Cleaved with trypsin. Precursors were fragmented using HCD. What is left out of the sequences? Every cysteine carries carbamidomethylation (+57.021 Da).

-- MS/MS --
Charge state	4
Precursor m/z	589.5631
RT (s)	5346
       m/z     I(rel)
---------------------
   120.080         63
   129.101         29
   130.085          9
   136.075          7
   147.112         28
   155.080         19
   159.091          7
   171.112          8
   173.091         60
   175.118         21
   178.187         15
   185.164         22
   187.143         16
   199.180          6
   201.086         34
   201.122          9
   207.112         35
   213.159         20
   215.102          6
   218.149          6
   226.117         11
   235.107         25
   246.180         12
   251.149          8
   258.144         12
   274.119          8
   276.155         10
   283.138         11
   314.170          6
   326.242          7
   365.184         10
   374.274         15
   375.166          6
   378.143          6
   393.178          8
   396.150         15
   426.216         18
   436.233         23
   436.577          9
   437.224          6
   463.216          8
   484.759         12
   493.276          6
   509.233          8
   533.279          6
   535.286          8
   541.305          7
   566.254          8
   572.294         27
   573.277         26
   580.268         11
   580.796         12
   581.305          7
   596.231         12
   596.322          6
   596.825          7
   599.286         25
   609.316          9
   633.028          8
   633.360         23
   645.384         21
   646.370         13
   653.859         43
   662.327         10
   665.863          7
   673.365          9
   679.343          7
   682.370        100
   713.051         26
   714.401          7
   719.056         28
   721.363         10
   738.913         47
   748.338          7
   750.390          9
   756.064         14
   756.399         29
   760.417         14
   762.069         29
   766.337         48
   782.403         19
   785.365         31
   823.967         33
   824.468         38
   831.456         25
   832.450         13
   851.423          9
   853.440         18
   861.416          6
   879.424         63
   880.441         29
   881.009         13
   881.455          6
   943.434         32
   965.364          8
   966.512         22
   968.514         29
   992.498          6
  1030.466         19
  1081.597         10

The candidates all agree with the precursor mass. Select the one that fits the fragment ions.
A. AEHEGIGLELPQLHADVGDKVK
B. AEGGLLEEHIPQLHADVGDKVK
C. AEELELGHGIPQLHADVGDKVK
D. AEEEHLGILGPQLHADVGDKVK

Option D. Matched b and y ions: 15 for A, 14 for B, 16 for C and 22 for D.

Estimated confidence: 99%
Peaks accounted for: 147.112 (y(1)), 246.180 (y(2)), 374.274 (y(3)), 645.384 (y(6)), 760.417 (y(7)), 831.456 (y(8)), 968.514 (y(9)), 484.759 (y(9)++), 1081.597 (y(10)), 541.305 (y(10)++), 653.859 (y(12)++), 682.370 (y(13)++), 738.913 (y(14)++), 823.967 (y(16)++), 633.028 (y(18)+++), 719.056 (y(20)+++), 762.069 (y(21)+++), 201.086 (b(2)), 596.231 (b(5)), 766.337 (b(7)), 879.424 (b(8)), 992.498 (b(9)), 129.101 (y(1)-H2O), 130.085 (y(1)-NH3), 596.322 (y(11)-H2O++), 596.825 (y(11)-NH3++), 673.365 (y(13)-H2O++), 748.338 (b(7)-H2O), 861.416 (b(8)-H2O), 173.091 (a(2)), 851.423 (a(8)), 155.080 (GP internal), 171.112 (LG internal), 215.102 (DV internal), 226.117 (PQ internal), 251.149 (HL internal), 283.138 (GPQ internal), 378.143 (EEH-H2O internal), 396.150 (EEH internal), 509.233 (EEHL internal), 662.327 (PQLHAD internal), 824.468 (y(16)++ 13C)